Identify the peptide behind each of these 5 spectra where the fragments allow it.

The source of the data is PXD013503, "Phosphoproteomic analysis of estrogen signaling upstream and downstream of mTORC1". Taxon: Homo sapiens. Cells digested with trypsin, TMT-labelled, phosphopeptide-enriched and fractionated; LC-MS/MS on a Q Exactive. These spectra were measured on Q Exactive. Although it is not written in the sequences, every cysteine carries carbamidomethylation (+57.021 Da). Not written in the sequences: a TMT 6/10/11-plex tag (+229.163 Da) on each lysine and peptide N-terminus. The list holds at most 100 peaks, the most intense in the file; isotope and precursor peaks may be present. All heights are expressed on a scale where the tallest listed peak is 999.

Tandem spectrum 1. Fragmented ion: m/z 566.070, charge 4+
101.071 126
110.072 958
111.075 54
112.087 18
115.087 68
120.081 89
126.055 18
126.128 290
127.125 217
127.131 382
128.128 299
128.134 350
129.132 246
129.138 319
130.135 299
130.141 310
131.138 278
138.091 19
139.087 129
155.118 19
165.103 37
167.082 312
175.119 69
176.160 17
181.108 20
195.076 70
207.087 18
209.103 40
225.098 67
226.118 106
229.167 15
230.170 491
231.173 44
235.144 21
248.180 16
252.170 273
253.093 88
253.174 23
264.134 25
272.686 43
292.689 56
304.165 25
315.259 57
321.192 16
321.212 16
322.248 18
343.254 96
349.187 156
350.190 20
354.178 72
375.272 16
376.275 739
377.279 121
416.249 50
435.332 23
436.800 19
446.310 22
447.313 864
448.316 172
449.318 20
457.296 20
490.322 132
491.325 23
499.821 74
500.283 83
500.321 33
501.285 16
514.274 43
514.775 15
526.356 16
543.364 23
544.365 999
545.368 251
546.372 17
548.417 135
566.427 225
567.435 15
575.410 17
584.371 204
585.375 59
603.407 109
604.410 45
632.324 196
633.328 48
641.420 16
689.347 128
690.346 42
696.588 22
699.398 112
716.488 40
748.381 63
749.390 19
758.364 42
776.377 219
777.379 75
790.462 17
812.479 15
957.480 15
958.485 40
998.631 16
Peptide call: LFIIRGS(ph)PQQIDHAK
Probability correct: 99%
Molecular formula: C94[13C]8H168N25[15N]2O28P
Share of listed intensity explained: 65%
Source protein: Far upstream element-binding protein 2 (KHSRP, Q92945)
What each peak is: 101.071 immonium Q, 110.072 immonium H, 111.075 immonium H 13C, 112.087 immonium R-17, 120.081 immonium F, 126.128 reporter ion, 127.125 reporter ion, 127.131 reporter ion, 128.128 reporter ion, 128.134 reporter ion, 129.132 reporter ion, 129.138 reporter ion, 130.135 reporter ion, 130.141 reporter ion, 131.138 reporter ion, 181.108 int HA-28, 209.103 int HA, 225.098 int DH-28, 226.118 int PQ, 230.170 whole tag, 231.173 whole tag 13C, 253.093 int DH, 292.689 y3(2+), 315.259 a1, 343.254 b1, 354.178 int PQQ, 376.275 y1, 377.279 y1 13C, 436.800 b5(2+), 447.313 y2, 448.316 y2 13C, 449.318 y2 13C2, 490.322 b2, 491.325 b2 13C, 499.821 b7-98(2+), 500.321 b7-98(2+) 13C, 575.410 a3, 584.371 y3, 585.375 y3 13C, 603.407 b3, 604.410 b3 13C, 699.398 y4, 716.488 b4, 790.462 b12-98(2+), 812.479 y5, 998.631 b7-98

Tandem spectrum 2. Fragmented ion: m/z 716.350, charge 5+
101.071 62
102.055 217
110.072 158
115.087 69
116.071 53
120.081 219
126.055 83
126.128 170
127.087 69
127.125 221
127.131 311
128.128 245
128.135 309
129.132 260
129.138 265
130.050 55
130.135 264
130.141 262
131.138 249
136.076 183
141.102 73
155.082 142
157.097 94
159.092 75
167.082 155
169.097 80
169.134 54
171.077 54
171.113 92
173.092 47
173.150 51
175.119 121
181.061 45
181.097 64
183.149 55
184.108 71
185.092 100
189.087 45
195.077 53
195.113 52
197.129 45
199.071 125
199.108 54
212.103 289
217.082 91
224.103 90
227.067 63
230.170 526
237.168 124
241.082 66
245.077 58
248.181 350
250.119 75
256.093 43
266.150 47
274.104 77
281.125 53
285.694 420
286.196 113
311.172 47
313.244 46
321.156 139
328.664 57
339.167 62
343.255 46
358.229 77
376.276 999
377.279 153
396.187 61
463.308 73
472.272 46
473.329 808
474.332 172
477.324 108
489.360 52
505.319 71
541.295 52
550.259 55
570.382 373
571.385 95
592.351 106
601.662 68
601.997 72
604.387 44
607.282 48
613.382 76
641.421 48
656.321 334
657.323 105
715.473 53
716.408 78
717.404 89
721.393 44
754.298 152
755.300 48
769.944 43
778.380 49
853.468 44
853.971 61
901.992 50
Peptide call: unidentified

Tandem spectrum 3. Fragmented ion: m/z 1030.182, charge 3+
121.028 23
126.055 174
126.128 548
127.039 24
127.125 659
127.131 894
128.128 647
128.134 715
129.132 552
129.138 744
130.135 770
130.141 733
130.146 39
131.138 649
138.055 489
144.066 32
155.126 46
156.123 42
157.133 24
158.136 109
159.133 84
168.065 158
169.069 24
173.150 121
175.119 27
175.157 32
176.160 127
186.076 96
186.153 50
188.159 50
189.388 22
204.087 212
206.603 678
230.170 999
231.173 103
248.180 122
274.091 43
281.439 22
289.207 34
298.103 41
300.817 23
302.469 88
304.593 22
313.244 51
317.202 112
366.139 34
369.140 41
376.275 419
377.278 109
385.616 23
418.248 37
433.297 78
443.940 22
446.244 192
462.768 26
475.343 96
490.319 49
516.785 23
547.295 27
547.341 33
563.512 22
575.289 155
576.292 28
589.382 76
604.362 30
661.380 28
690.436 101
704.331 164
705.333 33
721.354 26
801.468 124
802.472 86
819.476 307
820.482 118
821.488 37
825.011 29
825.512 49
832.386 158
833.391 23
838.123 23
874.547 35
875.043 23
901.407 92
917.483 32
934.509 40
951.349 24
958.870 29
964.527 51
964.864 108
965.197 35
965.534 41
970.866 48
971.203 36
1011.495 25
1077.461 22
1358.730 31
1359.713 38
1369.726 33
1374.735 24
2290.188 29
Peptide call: no confident match

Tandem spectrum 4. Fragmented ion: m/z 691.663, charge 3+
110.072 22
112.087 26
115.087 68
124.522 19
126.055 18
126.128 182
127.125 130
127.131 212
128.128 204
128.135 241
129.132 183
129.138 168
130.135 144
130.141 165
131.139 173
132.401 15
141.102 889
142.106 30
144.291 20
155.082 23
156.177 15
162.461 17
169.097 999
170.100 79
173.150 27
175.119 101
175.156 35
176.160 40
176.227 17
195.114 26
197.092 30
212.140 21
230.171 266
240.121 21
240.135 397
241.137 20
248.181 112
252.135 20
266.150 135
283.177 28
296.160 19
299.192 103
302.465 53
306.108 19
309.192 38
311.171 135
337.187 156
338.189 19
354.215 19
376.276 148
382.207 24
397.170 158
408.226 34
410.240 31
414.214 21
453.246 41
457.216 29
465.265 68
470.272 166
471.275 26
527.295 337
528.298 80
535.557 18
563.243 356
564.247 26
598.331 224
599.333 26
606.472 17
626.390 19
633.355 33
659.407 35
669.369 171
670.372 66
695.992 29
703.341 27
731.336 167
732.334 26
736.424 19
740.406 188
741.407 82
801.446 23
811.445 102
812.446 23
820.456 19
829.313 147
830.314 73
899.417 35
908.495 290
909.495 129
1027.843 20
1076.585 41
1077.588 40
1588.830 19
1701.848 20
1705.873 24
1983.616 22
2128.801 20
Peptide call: S(ph)PS(ph)PAPAPAPAAAAGPPTR
Probability correct: 99%
Molecular formula: C82[13C]4H140N23[15N]O31P2
Share of listed intensity explained: 64%
Source protein: Splicing factor, arginine/serine-rich 19 (SCAF1, Q9H7N4)
What each peak is: 112.087 immonium R-17, 126.128 reporter ion, 127.125 reporter ion, 127.131 reporter ion, 128.128 reporter ion, 128.135 reporter ion, 129.132 reporter ion, 129.138 reporter ion, 130.135 reporter ion, 130.141 reporter ion, 131.139 reporter ion, 175.119 y1, 230.171 whole tag, 240.135 int APA, 241.137 int APA 13C, 252.135 int GPP, 266.150 int PAP, 296.160 int PPT, 311.171 int APAA, 337.187 int PAPA, 338.189 int PAPA 13C, 382.207 int PAAAA, 397.170 b1, 408.226 int PAPAA, 453.246 y4-17, 470.272 y4, 471.275 y4 13C, 527.295 y5, 528.298 y5 13C, 563.243 b3-98, 564.247 b3-98 13C, 598.331 y6, 599.333 y6 13C, 669.369 y7, 670.372 y7 13C, 731.336 b5-98, 732.334 b5-98 13C, 740.406 y8, 741.407 y8 13C, 811.445 y9, 812.446 y9 13C, 829.313 b5, 830.314 b5 13C, 899.417 b7-98, 908.495 y10, 909.495 y10 13C, 1076.585 y12, 1077.588 y12 13C

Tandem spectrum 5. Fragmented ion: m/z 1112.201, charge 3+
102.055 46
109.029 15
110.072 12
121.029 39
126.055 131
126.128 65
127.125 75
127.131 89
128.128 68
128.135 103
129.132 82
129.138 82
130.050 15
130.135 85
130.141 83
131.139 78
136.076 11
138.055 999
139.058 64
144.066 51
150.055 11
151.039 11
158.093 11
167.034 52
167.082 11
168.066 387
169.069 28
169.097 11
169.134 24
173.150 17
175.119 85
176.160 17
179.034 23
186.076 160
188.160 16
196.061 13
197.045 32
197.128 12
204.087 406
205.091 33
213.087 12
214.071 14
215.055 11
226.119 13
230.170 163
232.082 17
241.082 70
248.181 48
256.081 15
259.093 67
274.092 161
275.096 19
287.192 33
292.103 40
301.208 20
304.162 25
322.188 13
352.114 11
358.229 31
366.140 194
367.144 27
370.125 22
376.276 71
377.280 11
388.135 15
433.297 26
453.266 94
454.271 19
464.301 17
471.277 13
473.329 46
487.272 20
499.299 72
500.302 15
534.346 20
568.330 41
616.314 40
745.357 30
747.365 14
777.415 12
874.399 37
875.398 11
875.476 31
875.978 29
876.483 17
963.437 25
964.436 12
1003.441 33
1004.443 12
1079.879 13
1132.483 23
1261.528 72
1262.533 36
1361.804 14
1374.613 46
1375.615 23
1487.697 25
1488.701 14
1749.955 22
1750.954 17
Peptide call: unknown